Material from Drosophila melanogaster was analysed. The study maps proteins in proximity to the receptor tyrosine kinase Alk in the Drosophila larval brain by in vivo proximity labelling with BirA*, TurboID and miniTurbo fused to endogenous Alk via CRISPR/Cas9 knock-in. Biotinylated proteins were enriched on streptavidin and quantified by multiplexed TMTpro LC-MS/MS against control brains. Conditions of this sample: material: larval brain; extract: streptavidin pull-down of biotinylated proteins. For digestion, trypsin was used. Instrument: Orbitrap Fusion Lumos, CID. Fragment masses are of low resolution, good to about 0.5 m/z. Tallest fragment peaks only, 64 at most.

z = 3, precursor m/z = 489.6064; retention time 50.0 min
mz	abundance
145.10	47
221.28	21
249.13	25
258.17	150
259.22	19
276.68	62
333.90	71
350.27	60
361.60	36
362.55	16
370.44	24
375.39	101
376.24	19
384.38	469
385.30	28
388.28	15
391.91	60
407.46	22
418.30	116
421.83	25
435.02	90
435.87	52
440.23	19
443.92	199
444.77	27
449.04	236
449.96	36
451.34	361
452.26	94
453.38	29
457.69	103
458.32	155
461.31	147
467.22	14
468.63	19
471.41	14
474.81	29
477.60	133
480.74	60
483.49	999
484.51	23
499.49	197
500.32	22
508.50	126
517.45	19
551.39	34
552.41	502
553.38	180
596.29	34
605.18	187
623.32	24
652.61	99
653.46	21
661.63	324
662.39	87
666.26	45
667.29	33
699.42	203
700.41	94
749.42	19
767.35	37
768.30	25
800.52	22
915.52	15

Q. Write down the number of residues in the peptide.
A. Peptide length = 10 residues.

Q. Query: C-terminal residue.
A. Lysine, K.

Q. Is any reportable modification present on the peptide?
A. Yes, it is modified: oxidation on M8 and a TMTpro tag on K10.

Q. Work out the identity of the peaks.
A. 451.34: y1 | 552.41: y2 | 276.68: y2²⁺ | 699.42: y3 | 350.27: y3²⁺ | 800.52: y4 | 249.13: b2 | 596.29: b5 | 384.38: b7²⁺ | 915.52: b8 | 458.32: b8²⁺ | 221.28: a2 | 483.49: parent-H2O³⁺ | 452.26: y1+i | 700.41: y3+i

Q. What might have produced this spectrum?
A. TFLFSATM[+15.9949]TK[+304.2071], 90%

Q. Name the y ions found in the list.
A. y1, y2, y3 and y4.

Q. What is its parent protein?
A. ATP-dependent RNA helicase DDX47 (pths, Q9VIF6), residues 238 to 247.